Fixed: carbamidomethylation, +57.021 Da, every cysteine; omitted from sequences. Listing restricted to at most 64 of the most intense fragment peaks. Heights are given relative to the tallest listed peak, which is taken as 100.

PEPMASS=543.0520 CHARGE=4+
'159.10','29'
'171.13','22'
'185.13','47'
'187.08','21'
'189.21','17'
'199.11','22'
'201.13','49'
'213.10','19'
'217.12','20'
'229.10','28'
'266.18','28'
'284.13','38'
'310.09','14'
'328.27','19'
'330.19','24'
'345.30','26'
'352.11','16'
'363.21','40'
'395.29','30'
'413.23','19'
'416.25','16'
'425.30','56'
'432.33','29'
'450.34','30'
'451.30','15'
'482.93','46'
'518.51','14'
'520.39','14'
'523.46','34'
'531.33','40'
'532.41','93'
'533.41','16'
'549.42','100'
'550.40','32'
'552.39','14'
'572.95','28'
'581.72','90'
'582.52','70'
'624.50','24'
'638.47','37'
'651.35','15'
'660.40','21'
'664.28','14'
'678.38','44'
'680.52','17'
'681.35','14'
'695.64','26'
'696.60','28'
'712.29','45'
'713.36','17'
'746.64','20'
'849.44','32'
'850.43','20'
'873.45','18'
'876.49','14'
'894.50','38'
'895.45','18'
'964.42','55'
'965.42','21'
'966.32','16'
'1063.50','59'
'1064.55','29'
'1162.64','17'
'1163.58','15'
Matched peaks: 284.13 y2 +EK(+8), 413.23 y3 +E, 712.29 y5 +YK(+8), 849.44 y6 +H, 425.30 y6++, 964.42 y7 +D, 482.93 y7++, 1063.50 y8 +V, 1162.64 y9 +V, 581.72 y9++, 638.47 y10++ +I, 746.64 y12++ +TD, 363.21 b3 +K(+8)LI, 450.34 b4 +S, 678.38 b6 +VE, 894.50 b8 +TD, 572.95 y9-H2O++, 345.30 b3-H2O, 432.33 b4-H2O, 531.33 b5-H2O, 660.40 b6-H2O, 876.49 b8-H2O, 532.41 y8++ or b5-NH3, 549.42 b5 or y4, 713.36 y5 M+1, 850.43 y6 M+1, 895.45 b8 M+1, 965.42 y7 M+1, 1064.55 y8 M+1, 1163.58 y9 M+1
Possible peptides:
1. K(+8)LISVETDIVVDHYK(+8)EEK(+8) (prob. 0.99)
Elemental formula: C78[13C]18H157N17[15N]6O32; Error: -0.1 ppm; Species: Homo sapiens; Measured neutral mass: 2168.179 Da; Residues whose order the peaks leave open: K1-I3, V5-E6, T7-D8, Y14-K15, E17-K18

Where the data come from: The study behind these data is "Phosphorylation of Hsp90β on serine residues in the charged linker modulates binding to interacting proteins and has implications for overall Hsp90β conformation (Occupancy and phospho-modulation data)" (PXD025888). Material from Homo sapiens was analysed. Mass spectrometer used: Orbitrap Fusion. MS2 resolution: low (0.5 m/z tolerance).